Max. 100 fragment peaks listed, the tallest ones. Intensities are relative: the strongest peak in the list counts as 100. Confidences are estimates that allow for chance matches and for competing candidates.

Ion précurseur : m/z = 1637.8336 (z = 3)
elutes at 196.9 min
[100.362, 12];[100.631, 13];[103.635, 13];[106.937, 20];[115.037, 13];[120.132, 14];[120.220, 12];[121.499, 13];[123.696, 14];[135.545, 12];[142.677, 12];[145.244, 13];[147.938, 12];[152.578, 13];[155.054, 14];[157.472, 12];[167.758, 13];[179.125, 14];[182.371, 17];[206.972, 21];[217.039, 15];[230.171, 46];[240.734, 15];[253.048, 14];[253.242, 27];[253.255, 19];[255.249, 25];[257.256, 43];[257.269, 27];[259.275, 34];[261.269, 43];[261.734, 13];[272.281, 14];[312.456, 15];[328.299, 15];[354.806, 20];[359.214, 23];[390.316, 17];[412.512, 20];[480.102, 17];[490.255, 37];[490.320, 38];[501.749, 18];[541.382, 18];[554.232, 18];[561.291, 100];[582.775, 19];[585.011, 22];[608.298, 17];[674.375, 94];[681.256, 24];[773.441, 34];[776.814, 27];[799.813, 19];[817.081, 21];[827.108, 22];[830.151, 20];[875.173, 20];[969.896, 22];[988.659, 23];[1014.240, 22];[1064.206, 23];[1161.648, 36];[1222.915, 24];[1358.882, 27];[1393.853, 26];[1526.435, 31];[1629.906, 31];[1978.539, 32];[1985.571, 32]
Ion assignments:
- 561.291: b3
- 674.375: b4
- 230.171: intact tag
- 490.320: y3
- 490.255: b2
- 1161.648: y9
- 773.441: b5
- 359.214: b1
Candidate peptides: {"(+229.16)-EMALVYFPSPEIDIDRPAMYPFTPEVQPEASPSPLNYGGK(+229.16)": "60%"}

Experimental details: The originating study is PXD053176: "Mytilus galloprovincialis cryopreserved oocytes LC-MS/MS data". Source species: Mytilus galloprovincialis. Experimental condition: material: oocytes; multiplexed conditions: seawater control, DMSO 1.5 M, ethylene glycol 1.5 M, each cryoprotectant with flash freezing or monitored slow freezing; fraction: 6. Proteins were proteolysed with trypsin. The experiment used LTQ Orbitrap Elite as its mass spectrometer.